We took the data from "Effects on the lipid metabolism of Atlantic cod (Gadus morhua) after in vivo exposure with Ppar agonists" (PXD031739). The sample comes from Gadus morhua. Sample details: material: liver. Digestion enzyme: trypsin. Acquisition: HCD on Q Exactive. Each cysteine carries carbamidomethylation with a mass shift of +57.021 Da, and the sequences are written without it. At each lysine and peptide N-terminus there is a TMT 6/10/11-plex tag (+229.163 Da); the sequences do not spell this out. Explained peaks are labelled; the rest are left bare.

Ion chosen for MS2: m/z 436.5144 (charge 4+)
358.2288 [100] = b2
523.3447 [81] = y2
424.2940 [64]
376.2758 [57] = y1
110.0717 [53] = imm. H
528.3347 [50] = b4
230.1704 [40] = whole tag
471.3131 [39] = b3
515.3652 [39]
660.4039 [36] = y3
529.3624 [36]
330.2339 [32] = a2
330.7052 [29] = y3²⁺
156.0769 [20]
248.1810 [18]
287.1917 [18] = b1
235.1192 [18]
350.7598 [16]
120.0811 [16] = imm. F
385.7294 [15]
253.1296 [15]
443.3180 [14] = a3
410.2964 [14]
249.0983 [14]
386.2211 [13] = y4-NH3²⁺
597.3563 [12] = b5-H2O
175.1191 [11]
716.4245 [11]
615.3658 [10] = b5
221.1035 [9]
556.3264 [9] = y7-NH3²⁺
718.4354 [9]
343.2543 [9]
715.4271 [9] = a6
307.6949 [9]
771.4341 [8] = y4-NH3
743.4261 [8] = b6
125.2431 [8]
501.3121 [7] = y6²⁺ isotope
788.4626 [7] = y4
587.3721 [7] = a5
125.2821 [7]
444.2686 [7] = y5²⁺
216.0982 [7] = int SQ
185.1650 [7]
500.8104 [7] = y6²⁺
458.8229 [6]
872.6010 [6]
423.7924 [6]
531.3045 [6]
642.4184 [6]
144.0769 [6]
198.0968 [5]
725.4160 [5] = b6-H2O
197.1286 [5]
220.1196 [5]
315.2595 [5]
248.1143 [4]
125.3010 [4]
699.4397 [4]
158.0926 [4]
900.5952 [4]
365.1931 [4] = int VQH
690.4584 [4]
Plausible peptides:
- GALGSQLVQHFK | 0.99
Modified residues: only the fixed ones | Matched intensity: 62% | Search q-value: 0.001 | Protein match: Dihydropteridine reductase (QDPR, A0A8C5BYW3) | Protein positions: 157-168 | Species: Gadus morhua | Measured neutral mass: 1742.028 Da